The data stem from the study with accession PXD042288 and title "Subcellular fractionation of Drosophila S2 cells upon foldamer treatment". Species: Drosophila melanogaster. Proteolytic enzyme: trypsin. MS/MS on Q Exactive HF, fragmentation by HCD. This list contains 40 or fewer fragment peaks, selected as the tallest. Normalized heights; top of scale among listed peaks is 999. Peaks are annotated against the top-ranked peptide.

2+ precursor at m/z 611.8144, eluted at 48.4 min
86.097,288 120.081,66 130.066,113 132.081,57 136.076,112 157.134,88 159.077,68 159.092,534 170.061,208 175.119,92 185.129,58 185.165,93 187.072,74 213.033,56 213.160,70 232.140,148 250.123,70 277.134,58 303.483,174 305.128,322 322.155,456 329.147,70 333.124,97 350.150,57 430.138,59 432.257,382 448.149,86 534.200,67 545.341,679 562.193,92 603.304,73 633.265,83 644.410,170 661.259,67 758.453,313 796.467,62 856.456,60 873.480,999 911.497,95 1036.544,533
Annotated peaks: 175.119 is y1 | 232.140 is y2 | 432.257 is y4 | 545.341 is y5 | 644.410 is y6 | 758.453 is y7 | 873.480 is y8 | 1036.544 is y9 | 350.150 is b2 | 856.456 is y8-NH3 | 562.193 is b4-NH3 | 661.259 is b5-NH3 | 322.155 is a2 | 603.304 is precursor-NH3 2+ | 185.165 is internal VI-CO | 213.160 is internal VI | 329.147 is internal DNV | 86.097 is imm. L/I | 136.076 is imm. Y | 159.092 is imm. W
Interpretation: WYDNVITVGR
Confidence in the match: secure, 99%
Not ruled out: none
Mods: none
Calculated monoisotopic mass: 1221.6142 Da
Precursor error: +0.0 ppm
Backbone bonds with an ion: 8 of 9
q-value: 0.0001
Neutral mass: 1221.614 Da